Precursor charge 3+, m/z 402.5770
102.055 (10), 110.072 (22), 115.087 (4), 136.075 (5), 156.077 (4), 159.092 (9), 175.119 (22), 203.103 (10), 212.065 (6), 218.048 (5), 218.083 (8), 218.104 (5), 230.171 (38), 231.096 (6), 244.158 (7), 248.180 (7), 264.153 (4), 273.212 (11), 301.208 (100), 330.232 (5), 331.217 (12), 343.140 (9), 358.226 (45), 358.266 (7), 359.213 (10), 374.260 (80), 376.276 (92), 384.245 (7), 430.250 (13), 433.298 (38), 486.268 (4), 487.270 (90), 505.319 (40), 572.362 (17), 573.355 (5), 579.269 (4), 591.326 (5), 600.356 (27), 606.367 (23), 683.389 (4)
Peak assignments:
  376.276 y1 +K(tmt)
  505.319 y2 +E
  606.367 y3 +T
  359.213 b1 +(tmt)-E
  430.250 b2 +A
  487.270 b3 +G
  600.356 b4 +I
  358.266 y1-H2O
  244.158 y2-H2O++
  683.389 b5-H2O
  331.217 a1
  572.362 a4
  102.055 imm(E)
  230.171 whole tag
What it could be:
1. (tmt)-EAGITEK(tmt) (prob. 0.99)
Error: +1.9 ppm | Intensity explained: 47% | Neutral mass: 1204.709 Da | Residues the ladder does not order: none

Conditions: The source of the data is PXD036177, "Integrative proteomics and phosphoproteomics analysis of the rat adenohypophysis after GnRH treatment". Origin (species): Rattus norvegicus. Sample details: material: adenohypophysis; multiplexed conditions: negative control and GnRH (gonadorelin) treated. Proteolysis: trypsin. Instrument: Q Exactive HF; fragmentation: HCD.